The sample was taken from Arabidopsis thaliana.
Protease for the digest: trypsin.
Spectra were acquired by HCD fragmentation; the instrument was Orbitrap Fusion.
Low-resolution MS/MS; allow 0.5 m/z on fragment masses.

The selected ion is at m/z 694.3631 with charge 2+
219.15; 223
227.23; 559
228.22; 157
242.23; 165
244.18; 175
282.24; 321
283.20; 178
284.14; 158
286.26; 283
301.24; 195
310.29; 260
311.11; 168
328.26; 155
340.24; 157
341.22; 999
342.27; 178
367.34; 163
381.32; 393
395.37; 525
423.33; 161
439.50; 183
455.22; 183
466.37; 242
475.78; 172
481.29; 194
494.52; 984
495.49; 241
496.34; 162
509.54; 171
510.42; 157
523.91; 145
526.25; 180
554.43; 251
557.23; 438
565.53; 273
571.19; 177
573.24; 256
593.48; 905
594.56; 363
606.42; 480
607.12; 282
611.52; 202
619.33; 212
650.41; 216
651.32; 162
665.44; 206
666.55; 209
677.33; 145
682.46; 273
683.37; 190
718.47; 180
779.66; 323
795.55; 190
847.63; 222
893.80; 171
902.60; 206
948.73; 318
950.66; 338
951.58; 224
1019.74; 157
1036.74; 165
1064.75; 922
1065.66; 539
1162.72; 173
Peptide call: VPIALVGENGNFAS (98%)
Formula: C62H98N16O20
Calculated monoisotopic mass: 1386.7143 Da
Error: -1.9 ppm
Matched intensity: 37%
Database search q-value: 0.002
Observed mass: 1386.712 Da
Specificity: one end was not made by the enzyme
Residues the ladder does not order: V1-I3, F12-S14
Annotated peaks: b5 = 494.52, b11 = 1064.75, b6 = 593.48, b11 13C = 1065.66, b4 = 381.32, b6 13C = 594.56, b10 = 950.66, b8 = 779.66, a3 = 282.24, a6 = 565.53, b3 = 310.29, a5 = 466.37, b10 13C = 951.58, b7 = 650.41, y8 = 795.55, b9 = 893.80